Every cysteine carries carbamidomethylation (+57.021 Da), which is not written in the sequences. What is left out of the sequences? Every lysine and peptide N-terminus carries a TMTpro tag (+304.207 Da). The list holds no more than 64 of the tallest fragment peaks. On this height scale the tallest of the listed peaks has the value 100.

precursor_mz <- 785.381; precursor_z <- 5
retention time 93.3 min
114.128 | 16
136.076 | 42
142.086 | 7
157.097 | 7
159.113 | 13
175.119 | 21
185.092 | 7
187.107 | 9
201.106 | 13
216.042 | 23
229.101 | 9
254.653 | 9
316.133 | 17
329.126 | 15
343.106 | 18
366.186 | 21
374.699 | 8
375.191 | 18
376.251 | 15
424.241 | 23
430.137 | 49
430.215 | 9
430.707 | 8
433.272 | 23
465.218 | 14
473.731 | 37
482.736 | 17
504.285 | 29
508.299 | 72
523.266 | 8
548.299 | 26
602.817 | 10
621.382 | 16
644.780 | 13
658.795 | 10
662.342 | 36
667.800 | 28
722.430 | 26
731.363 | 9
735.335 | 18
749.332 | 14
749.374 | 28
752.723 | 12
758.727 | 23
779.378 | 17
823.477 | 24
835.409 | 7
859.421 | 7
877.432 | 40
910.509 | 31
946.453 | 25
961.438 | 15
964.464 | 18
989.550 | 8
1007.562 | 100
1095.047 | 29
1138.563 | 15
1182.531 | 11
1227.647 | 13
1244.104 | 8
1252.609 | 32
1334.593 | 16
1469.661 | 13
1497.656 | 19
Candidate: AGDNSQSVY(ph)IPMSPGAHHFDSLGYPSTTLPVHR
Assignment confidence: 85%
Explained intensity: 68%
Cleavages seen: 18 of 32
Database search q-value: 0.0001
Source protein: GRB2-associated-binding protein 2 (GAB2, Q9UQC2)
Taxon: Homo sapiens
Measured neutral mass: 3921.869 Da
Order taken from the database: V8-I10, P11-M12, P14-L22, G23-Y24, P30-H32
Assigned peaks: 1007.56 y9 | 508.30 y4 | 430.14 int SVY(ph) | 136.08 imm Y | 877.43 b6 | 662.34 b4 | 1252.61 y23++ | 910.51 y8 | 1095.05 y20++ | 504.29 y9++ | 749.37 b5 | 548.30 b3 | 722.43 y6 | 946.45 b7-H2O | 823.48 y7 | 216.04 imm Y(ph) | 433.27 b2 | 175.12 y1 | 964.46 b7 | 343.11 int VY(ph) | 316.13 int PMS | 621.38 y5 | 1138.56 y21++ | 376.25 b1 | 1227.65 y11 | 201.11 int PM-CO | 159.11 int SV-CO | 1182.53 b19-NH3++ | 229.10 int PM | 187.11 int SV | 731.36 b5-H2O | 254.65 y4++ | 1244.10 y23-NH3++ | 989.55 y9-H2O | 835.41 y23+++ | 157.10 int SP-CO | 859.42 b6-H2O | 185.09 int SP

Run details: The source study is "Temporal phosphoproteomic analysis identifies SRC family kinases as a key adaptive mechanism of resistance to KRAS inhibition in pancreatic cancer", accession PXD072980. The sample was obtained from Homo sapiens. Sample details: strain: Panc 04.03; material: pancreatic cancer cells. enzyme=trypsin. Mass spectrometer Orbitrap Exploris 480, fragmentation HCD.